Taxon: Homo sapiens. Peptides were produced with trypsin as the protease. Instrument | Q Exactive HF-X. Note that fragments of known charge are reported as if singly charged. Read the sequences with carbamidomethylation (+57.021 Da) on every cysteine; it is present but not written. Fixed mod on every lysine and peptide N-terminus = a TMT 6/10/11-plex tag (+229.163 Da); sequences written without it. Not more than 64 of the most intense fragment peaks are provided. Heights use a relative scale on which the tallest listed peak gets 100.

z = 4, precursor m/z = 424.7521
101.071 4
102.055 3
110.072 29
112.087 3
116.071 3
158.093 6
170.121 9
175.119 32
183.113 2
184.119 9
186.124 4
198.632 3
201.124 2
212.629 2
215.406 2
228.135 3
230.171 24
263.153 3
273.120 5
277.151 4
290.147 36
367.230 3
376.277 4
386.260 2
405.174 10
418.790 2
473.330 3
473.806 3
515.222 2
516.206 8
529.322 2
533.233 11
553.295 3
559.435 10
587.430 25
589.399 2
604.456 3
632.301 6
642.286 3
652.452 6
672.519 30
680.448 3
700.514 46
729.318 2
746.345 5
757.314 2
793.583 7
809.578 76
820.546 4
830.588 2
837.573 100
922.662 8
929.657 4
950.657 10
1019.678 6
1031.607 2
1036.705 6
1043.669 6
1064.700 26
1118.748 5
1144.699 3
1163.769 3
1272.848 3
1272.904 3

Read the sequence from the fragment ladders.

A neutral mass of 1694.979 Da follows from the precursor at m/z 424.7521 with charge 4+.

Start at 19.018 (water plus a proton) and follow the y series from the C-terminus:
y1 175.119: +156.101 = R
y2 290.147: +115.028 = D
y3 405.174: +115.027 = D
y4 533.233: +128.059 = Q
y5 632.301: +99.068 = V
y6 746.345: +114.044 = N
Difference between MH+ and the last y ion: 949.64 = an unresolved gap

We read the b series from the N-terminus, starting from a proton (1.007):
b1 587.430: +586.423 = K(+229.16) with the terminal +229.16
b2 700.514: +113.084 = L/I
b3 837.573: +137.059 = H
b4 950.657: +113.084 = L/I
b5 1064.700: +114.043 = N
b6 1163.769: +99.069 = V

Sequence matched: KLHLNVQDDR (theoretical mass 1694.983 Da). These steps cannot tell L from I.

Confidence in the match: 99%
Marked peaks:
- imm Q, 101.071
- imm H, 110.072
- imm R-NH3, 112.087
- y1-NH3+, 158.093
- y1+, 175.119
- int(LN), 228.135
- whole tag, 230.171
- y2-NH3+, 273.120
- y2+, 290.147
- y3+, 405.174
- y4-H2O+, 515.222
- y4-NH3+, 516.206
- y4+, 533.233
- a1+, 559.435
- b1+, 587.430
- y5+, 632.301
- a2+, 672.519
- b2+, 700.514
- y6-NH3+, 729.318
- y6+, 746.345
- a3+, 809.578
- b3-NH3+, 820.546
- b3+, 837.573
- a4+, 922.662
- b4+, 950.657
- a5+, 1036.705
- b5+, 1064.700
- b6+, 1163.769